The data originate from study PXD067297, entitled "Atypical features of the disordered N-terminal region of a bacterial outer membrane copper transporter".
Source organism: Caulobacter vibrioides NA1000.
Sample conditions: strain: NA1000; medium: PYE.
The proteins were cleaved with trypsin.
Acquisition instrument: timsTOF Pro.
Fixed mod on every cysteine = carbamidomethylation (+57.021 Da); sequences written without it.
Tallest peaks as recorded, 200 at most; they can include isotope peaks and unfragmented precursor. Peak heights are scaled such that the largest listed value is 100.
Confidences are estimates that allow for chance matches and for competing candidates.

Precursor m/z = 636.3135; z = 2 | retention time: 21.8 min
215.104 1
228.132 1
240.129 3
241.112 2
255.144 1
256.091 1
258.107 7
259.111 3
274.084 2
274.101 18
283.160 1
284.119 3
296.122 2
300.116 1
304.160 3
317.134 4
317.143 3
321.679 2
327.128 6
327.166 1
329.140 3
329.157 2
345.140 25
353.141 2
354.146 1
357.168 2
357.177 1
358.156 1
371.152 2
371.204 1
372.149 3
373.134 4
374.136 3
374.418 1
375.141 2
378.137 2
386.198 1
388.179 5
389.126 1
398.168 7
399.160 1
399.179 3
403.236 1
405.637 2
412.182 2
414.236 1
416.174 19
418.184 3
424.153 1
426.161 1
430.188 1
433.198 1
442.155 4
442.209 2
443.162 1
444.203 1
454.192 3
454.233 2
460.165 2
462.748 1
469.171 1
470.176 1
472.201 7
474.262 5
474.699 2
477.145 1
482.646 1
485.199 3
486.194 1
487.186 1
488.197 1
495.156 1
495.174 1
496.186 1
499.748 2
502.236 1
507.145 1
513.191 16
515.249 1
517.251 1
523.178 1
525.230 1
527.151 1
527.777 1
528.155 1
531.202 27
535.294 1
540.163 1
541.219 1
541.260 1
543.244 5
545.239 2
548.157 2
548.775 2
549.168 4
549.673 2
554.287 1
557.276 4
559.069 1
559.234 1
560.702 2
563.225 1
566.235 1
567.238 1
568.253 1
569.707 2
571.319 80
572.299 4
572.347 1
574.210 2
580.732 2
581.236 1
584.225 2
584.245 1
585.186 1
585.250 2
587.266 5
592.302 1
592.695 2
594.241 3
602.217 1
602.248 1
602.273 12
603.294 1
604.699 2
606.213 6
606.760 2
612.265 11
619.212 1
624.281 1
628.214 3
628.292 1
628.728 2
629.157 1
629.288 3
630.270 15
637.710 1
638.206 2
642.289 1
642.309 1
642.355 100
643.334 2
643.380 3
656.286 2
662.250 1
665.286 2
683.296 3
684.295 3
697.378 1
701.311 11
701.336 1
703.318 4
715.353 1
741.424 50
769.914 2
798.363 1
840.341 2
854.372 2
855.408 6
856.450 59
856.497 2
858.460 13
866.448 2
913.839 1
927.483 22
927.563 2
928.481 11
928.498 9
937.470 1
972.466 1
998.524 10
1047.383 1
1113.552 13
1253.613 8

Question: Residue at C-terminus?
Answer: R (arginine).

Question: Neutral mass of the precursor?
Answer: 1270.612 Da; that is (m/z − 1.00728) times 2.

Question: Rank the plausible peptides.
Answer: SADAADVAPAVER [0.99]

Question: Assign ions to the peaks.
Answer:
304.160,y2+
403.236,y3+
474.262,y4+
571.319,y5+
642.355,y6+
321.679,y6++
741.424,y7+
856.450,y8+
927.483,y9+
998.524,y10+
1113.552,y11+
557.276,y11++
274.101,b3+
345.140,b4+
416.174,b5+
531.202,b6+
630.270,b7+
701.311,b8+
798.363,b9+
386.198,y3-NH3+
554.287,y5-NH3+
548.775,y11-NH3++
256.091,b3-H2O+
327.128,b4-H2O+
398.168,b5-H2O+
513.191,b6-H2O+
612.265,b7-H2O+
683.296,b8-H2O+
317.143,a4+
388.179,a5+
602.273,a7+
258.107,int. ADA
357.177,int. AADV
373.134,int. DAAD
259.111,int. ADA iso1
928.481,y9+ iso1

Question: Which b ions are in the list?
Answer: b3, b4, b5, b6, b7, b8 and b9.

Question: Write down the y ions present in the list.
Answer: y2, y3, y4, y5, y6, y7, y8, y9, y10 and y11.